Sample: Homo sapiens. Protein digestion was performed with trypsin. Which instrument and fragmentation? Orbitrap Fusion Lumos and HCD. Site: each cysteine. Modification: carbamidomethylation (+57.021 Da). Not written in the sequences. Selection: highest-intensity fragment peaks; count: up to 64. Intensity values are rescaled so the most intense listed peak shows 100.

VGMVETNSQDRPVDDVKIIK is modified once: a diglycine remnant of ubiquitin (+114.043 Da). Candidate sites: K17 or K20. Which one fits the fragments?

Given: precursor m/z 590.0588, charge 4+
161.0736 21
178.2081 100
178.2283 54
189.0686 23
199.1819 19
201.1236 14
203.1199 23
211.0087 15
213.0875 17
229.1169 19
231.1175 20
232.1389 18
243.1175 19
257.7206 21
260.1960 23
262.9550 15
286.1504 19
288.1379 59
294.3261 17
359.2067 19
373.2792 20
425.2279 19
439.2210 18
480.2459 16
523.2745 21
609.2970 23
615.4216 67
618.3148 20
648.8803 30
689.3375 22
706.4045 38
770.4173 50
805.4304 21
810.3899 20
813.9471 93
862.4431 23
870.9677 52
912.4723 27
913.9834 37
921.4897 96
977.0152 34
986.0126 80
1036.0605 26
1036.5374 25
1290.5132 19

The residue carrying it is K17: VGMVETNSQDRPVDDVK[GG]IIK. y2 at 260.1960 and y3 at 373.2792 will fit K17 but will not fit K20.

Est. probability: 98%
Assignments: int(GM-CO) 161.0736; int(GM) 189.0686; int(VE-CO) 201.1236; int(MV-CO) 203.1199; int(VE) 229.1169; int(MV) 231.1175; y2 260.1960; b3 288.1379; y3 373.2792; y4 615.4216; y10++ 648.8803; y11++ 706.4045; y12++ 770.4173; y13-NH3++ 805.4304; y13++ 813.9471; y14-NH3++ 862.4431; y14++ 870.9677; y15-H2O++ 912.4723; y15++ 921.4897; y16-H2O++ 977.0152; y16++ 986.0126